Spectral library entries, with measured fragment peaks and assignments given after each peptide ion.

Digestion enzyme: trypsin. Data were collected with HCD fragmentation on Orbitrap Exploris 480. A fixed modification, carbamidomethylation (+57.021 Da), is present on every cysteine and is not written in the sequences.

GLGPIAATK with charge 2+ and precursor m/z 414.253
110.0707=214 / 120.0802=284 / 127.0862=77 / 129.0657=60 /
129.1016=873 y1-H2O / 130.0857=261 y1-NH3 / 136.0751=519 / 141.1014=62 /
143.1172=704 a2 / 147.1122=417 y1 / 155.0809=146 / 157.1329=95 /
159.1121=603 / 171.1122=184 b2 / 173.0915=118 / 175.1184=179 /
183.1487=70 / 185.1641=905 / 187.1069=189 y4-NH3++ / 189.1227=78 /
199.1798=171 / 201.1224=84 / 203.1384=820 / 213.1589=999 /
215.1379=74 / 223.1069=69 / 227.1751=121 / 244.1645=221 /
258.1432=84 / 283.1422=62 / 300.6880=95 y6++ / 332.1921=202 /
390.2334=132 y4 / 479.2596=206 / 503.3186=77 y5 / 642.3200=168 /
657.3914=223 y7 / 683.3071=140 / 729.3527=379 / 796.3890=67
Conf.: high, 99%